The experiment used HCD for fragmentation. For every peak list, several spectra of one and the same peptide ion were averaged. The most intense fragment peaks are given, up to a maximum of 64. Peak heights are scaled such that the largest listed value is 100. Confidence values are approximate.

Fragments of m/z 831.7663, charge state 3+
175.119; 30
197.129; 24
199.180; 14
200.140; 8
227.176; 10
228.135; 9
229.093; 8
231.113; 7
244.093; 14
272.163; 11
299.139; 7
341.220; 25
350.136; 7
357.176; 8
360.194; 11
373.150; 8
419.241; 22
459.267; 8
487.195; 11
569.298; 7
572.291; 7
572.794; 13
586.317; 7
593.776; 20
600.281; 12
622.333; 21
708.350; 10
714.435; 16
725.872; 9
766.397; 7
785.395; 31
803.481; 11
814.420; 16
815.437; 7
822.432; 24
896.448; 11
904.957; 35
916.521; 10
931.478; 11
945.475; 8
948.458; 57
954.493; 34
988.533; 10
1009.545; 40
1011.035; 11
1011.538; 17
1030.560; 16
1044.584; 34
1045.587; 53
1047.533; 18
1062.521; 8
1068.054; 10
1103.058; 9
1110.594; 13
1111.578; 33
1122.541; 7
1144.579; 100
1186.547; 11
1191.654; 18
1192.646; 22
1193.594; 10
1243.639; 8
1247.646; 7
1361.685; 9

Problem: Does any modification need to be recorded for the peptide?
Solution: Modifications to report: none.

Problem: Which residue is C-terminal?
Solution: Arginine, written R.

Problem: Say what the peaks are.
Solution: 175.119: y1; 1009.545: y9; 1110.594: y10; 1247.646: y11; 1361.685: y12; 766.397: y14++; 904.957: y16++; 954.493: y17++; 1011.035: y18++; 1068.054: y19++; 1111.578: y20++; 272.163: b3; 586.317: b6; 814.420: y15-H2O++; 896.448: y16-NH3++; 1103.058: y20-NH3++; 569.298: b6-NH3; 945.475: b9-NH3; 1011.538: y18++ isotope

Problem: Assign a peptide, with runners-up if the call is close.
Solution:
1. SAISNLVYNAVNHTPEGTHITVR [confident]

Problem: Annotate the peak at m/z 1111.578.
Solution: That's y20++ at m/z 1111.578, in other words the last 20 residues (SNLVYNAVNHTPEGTHITVR), charge 2+.